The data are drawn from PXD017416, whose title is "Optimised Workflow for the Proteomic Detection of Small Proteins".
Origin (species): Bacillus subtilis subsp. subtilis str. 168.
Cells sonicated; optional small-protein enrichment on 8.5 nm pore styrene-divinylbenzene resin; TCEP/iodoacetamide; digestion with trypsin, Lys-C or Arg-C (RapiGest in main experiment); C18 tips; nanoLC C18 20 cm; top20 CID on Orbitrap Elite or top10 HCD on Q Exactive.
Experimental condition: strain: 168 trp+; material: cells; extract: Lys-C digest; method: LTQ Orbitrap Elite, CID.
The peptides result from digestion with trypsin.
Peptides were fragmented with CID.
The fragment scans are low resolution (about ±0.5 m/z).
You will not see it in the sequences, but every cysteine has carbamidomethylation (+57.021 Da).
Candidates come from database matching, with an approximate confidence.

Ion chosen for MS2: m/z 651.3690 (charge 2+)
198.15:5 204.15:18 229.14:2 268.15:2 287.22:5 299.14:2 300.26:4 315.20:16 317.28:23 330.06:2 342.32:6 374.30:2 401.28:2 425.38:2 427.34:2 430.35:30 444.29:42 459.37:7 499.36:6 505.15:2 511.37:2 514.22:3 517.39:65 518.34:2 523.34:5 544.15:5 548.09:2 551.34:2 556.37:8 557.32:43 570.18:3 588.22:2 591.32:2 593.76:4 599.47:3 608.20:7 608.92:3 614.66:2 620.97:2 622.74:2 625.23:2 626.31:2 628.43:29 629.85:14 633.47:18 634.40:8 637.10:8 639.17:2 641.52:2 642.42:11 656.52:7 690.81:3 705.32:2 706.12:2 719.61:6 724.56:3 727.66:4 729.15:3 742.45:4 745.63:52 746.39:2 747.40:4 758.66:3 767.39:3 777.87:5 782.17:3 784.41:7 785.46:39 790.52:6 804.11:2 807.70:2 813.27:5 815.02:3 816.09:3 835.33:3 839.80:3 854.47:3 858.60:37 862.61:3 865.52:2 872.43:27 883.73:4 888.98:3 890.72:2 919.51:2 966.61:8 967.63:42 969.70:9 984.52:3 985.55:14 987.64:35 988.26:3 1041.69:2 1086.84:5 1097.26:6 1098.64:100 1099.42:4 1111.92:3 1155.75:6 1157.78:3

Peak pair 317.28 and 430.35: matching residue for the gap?
That is a gap of 113.07, so it matches leucine or isoleucine (L/I) (residue mass 113.08).

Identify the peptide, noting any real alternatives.
(+43.01)-TAVELVESLLGK
Certainty: high, 90%

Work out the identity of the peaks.
204.15 y2+; 317.28 y3+; 430.35 y4+; 517.39 y5+; 745.63 y7+; 858.60 y8+; 987.64 y9+; 1157.78 y11+; 315.20 b3+; 444.29 b4+; 557.32 b5+; 656.52 b6+; 785.46 b7+; 872.43 b8+; 985.55 b9+; 1098.64 b10+; 1155.75 b11+; 300.26 y3-NH3+; 499.36 y5-H2O+; 969.70 y9-H2O+; 198.15 b2-H2O+; 767.39 b7-H2O+; 854.47 b8-H2O+; 967.63 b9-H2O+; 287.22 a3+; 628.43 y6-H2O+ or a6+; 642.42 parent-H2O++; 518.34 y5+ M+1

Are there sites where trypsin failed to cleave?
None present.